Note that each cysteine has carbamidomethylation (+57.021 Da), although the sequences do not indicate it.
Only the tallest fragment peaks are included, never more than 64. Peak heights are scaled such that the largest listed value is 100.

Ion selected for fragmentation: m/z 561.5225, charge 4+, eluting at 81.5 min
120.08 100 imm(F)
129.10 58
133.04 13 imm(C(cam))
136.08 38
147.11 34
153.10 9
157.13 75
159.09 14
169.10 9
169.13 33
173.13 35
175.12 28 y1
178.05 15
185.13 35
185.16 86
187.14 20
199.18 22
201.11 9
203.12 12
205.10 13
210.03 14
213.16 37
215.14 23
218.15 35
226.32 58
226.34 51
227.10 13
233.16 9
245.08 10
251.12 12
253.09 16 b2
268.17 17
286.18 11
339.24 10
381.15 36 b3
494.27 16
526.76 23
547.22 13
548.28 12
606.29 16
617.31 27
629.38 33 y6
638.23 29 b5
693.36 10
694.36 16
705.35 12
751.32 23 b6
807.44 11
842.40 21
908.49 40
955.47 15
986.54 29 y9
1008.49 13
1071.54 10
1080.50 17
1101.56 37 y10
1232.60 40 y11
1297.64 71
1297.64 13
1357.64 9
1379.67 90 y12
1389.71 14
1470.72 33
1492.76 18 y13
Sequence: DHQPCIIFMDEIDAIGGRR, 99%
PTMs: only the fixed ones
Formula: C95H151N29O30S2
Precursor mass error: -0.6 ppm
Matched intensity: 29%
Source protein: 26S proteasome regulatory subunit 10B (Psmc6, A6KDZ6)
Protein positions: 238-256
Taxon: Rattus norvegicus
Residues the ladder does not order: D1-H2, P4-C5, E11-D13, A14-R18

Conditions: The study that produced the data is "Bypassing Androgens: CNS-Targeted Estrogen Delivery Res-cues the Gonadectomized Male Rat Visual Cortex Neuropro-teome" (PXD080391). Sample: Rattus norvegicus. The peptides come from proteins digested with trypsin. The instrument used was Orbitrap Exploris 480.